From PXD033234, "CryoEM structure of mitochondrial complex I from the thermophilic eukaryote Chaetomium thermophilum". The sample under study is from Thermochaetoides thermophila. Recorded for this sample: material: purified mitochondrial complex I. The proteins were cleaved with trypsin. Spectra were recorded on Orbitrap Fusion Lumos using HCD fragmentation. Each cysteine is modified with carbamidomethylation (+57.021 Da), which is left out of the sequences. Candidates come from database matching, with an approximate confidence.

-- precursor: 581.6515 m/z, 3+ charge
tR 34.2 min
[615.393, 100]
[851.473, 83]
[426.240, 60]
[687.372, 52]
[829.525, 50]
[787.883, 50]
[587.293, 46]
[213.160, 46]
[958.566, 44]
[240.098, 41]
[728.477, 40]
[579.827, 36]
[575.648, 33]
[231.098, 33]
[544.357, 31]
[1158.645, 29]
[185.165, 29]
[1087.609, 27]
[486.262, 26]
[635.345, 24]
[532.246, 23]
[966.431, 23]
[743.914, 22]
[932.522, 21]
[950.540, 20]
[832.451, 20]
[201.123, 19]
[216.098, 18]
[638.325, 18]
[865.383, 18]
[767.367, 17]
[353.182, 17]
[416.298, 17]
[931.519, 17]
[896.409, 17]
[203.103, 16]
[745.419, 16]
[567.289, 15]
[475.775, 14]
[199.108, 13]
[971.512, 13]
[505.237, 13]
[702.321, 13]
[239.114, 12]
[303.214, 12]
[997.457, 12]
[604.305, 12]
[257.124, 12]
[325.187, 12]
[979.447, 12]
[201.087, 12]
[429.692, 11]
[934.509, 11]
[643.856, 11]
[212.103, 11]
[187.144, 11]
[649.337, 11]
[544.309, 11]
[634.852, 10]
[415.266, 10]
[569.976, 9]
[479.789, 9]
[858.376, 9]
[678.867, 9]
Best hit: QQLSQAEETIAQLKR
ID confidence: confident
Other contenders: none close
PTMs: none; Molecular formula: C73H127N23O26; Precursor mass error: +0.2 ppm; Share of listed intensity explained: 55%; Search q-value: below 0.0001; From protein: Putative VAMP-associated protein (CTHT_0063680, G0SEG6); Location: 209-223; Measured neutral mass: 1741.933 Da; Residues whose order the peaks leave open: K14-R15
Annotated peaks:
ion	m/z
y5	615.393
y12²⁺	687.372
y7	829.525
y8	958.566
b2-NH3	240.098
y6	728.477
y10²⁺	579.827
precursor-H2O³⁺	575.648
int(ET)	231.098
y4	544.357
y10	1158.645
y9	1087.609
y11-NH3²⁺	635.345
y13²⁺	743.914
int(LS)	201.123
int(SQ)	216.098
b6-H2O	638.325
b7-H2O	767.367
b3-NH3	353.182
y3	416.298
b8-H2O	896.409
int(ET-CO)	203.103
b5-H2O	567.289
b2-H2O	239.114
y2	303.214
b9-H2O	997.457
b2	257.124
int(AE)	201.087
y11²⁺	643.856
y9²⁺	544.309
y11-H2O²⁺	634.852
y7²⁺	415.266
y8²⁺	479.789